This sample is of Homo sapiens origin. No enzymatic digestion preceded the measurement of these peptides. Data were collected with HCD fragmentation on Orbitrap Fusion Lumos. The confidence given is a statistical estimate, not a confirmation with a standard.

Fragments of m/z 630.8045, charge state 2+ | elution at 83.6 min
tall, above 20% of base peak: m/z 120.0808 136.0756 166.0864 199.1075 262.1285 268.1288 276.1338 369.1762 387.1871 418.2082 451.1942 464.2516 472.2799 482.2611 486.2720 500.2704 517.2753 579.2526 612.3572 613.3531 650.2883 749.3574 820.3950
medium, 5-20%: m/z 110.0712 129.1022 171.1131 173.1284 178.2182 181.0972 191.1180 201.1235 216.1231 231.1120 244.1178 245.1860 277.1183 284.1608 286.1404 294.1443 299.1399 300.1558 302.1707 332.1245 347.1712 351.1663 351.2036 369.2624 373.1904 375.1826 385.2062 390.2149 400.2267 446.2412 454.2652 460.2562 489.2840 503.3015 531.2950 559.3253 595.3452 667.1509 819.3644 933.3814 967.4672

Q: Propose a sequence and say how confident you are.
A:
- (+42.01)-AEAHQAVAFQF: very high, 99%

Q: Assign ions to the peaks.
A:
mz,ion
166.0864,y1
294.1443,y2
451.1942,b4
579.2526,b5
650.2883,b6
749.3574,b7
375.1826,b7^2
820.3950,b8
967.4672,b9
276.1338,y2-H2O
277.1183,y2-NH3
286.1404,a3
347.1712,int AFQ
446.2412,int VAFQ
110.0712,imm H
120.0808,imm F